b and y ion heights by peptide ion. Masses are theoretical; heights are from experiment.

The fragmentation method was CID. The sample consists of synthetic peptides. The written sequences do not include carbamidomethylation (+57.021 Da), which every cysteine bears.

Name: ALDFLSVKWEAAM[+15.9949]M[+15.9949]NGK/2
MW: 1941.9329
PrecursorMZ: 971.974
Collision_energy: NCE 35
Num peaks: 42
300.155 8 b3
318.177 3 y3
437.755 3 b8^2
442.186 3 y8^2
447.224 12 b4
465.213 6 y4
530.795 3 b9^2
560.308 18 b5
595.316 5 b10^2
599.273 6 y10^2
612.248 18 y5
630.835 3 b11^2
647.340 14 b6
648.807 3 y11^2
666.353 5 b12^2
683.285 20 y6
692.323 9 y12^2
739.871 6 b13^2
746.408 20 b7
748.865 9 y13^2
754.322 42 y7
813.389 12 b14^2
822.400 68 y14^2
870.410 9 b15^2
874.503 9 b8
879.913 15 y15^2
883.365 33 y8
898.921 20 b16^2
936.455 11 y16^2
1060.583 30 b9
1069.444 100 y9
1189.625 47 b10
1197.539 67 y10
1260.662 26 b11
1296.608 21 y11
1331.699 17 b12
1383.640 41 y12
1478.735 11 b13
1496.724 8 y13
1625.770 5 b14
1739.813 3 b15
1796.835 3 b16

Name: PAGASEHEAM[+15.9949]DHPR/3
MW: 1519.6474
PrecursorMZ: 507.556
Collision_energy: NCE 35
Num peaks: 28
169.097 9 b2
175.119 3 y1
205.119 2 y3^2
226.119 3 b3
272.172 18 y2
325.648 3 b7^2
336.150 5 y5^2
371.669 8 y6^2
384.188 1 b5
390.170 17 b8^2
409.231 40 y3
425.688 2 b9^2
436.190 8 y7^2
499.206 19 b10^2
524.258 11 y4
556.719 25 b11^2
569.241 4 y9^2
612.757 10 y10^2
625.249 17 b12^2
648.275 12 y11^2
650.289 3 b7
671.293 4 y5
676.786 100 y12^2
712.305 49 y13^2
742.330 13 y6
779.332 2 b8
871.373 5 y7
1112.431 2 b11

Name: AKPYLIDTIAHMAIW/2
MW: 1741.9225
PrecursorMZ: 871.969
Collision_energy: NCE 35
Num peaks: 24
318.181 2 y2
573.340 2 b5
612.343 3 b11^2
657.318 3 y5
677.863 7 b12^2
686.424 5 b6
713.382 33 b13^2
728.355 4 y6
769.924 100 b14^2
772.403 8 y13^2
801.451 4 b7
836.450 1 y14^2
841.439 3 y7
942.487 4 y8
1015.582 4 b9
1057.514 7 y9
1086.619 4 b10
1170.598 4 y10
1223.678 4 b11
1283.682 2 y11
1354.719 2 b12
1425.756 8 b13
1538.840 2 b14
1543.798 10 y13

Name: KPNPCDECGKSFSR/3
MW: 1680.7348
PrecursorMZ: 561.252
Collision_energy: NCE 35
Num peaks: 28
175.119 1 y1
226.155 6 b2
262.151 2 y2
312.677 1 y5^2
340.198 3 b3
341.188 4 y6^2
409.219 6 y3
421.203 28 y7^2
485.724 27 y8^2
496.251 39 y4
529.705 2 b9^2
543.238 9 y9^2
593.753 3 b10^2
597.281 2 b5
623.253 5 y10^2
624.346 6 y5
637.269 2 b11^2
671.779 100 y11^2
681.368 15 y6
712.308 32 b6
728.801 30 y12^2
777.327 70 y13^2
841.398 16 y7
970.441 3 y8
1001.382 4 b8
1058.403 5 b9
1085.468 2 y9
1342.551 3 y11

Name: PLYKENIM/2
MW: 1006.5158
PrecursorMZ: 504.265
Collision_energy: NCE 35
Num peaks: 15
150.058 10 y1
211.144 32 b2
263.142 5 y2
373.198 4 b6^2
374.207 16 b3
377.185 1 y3
399.197 3 y6^2
429.740 56 b7^2
455.739 3 y7^2
631.345 9 b5
634.323 13 y5
745.388 13 b6
797.386 100 y6
858.472 57 b7
910.470 14 y7

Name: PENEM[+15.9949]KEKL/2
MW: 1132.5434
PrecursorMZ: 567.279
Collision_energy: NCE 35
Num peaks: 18
227.103 7 b2
260.197 5 y2
341.146 3 b3
373.163 2 b6^2
389.239 7 y3
437.684 3 b7^2
454.231 7 y7^2
470.188 26 b4
501.732 100 b8^2
517.334 19 y4
518.753 14 y8^2
617.224 5 b5
664.370 16 y5
745.319 19 b6
793.412 9 y6
874.361 14 b7
907.455 22 y7
1036.498 2 y8

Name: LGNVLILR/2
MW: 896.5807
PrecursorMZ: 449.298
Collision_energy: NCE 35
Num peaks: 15
171.113 14 b2
175.119 7 y1
285.156 15 b3
288.203 22 y2
364.245 11 y6^2
384.224 50 b4
392.756 4 y7^2
401.287 42 y3
497.308 16 b5
514.371 100 y4
610.392 10 b6
613.440 15 y5
723.476 4 b7
727.482 19 y6
784.504 11 y7

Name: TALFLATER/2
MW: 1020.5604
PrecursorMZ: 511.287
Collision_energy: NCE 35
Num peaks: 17
173.092 22 b2
175.119 2 y1
286.176 35 b3
304.162 10 y2
405.209 51 y3
425.245 49 y7^2
433.245 37 b4
460.764 1 y8^2
476.246 81 y4
546.329 42 b5
589.330 90 y5
617.366 23 b6
718.413 10 b7
736.399 100 y6
847.456 3 b8
849.483 79 y7
920.520 1 y8

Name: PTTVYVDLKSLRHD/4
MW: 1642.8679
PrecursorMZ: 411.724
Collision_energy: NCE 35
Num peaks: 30
136.055 7 y2^2
180.768 1 y4^3
199.108 3 b2
214.106 3 y3^2
290.171 66 y7^3
300.155 1 b3
314.164 5 y5^2
328.514 10 y8^3
361.537 16 y9^3
378.212 15 y6^2
399.224 11 b4
415.891 3 y10^3
427.205 5 y3
434.754 19 y7^2
448.914 3 y11^3
458.598 1 b12^3
482.596 19 y12^3
492.267 100 y8^2
504.284 7 b13^3
516.279 9 y13^3
540.289 3 y4
541.801 25 y9^2
552.800 2 b10^2
562.287 20 b5
623.333 25 y10^2
627.321 8 y5
661.356 2 b6
672.867 17 y11^2
755.416 1 y6
776.383 7 b7

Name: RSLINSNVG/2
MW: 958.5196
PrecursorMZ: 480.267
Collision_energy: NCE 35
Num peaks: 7
175.108 2 y2
376.183 1 y4
393.217 7 b7^2
442.751 100 b8^2
470.309 7 b4
584.352 2 b5
785.426 12 b7

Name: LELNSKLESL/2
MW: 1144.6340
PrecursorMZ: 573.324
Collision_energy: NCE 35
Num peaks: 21
219.134 26 y2
243.134 57 b2
348.177 3 y3
356.218 13 b3
399.740 1 b7^2
452.261 15 y8^2
461.261 4 y4
464.261 5 b8^2
470.261 12 b4
507.777 33 b9^2
516.782 6 y9^2
557.293 7 b5
589.356 11 y5
676.388 24 y6
685.388 12 b6
790.430 42 y7
798.472 11 b7
903.515 100 y8
927.515 54 b8
1014.547 10 b9
1032.557 5 y9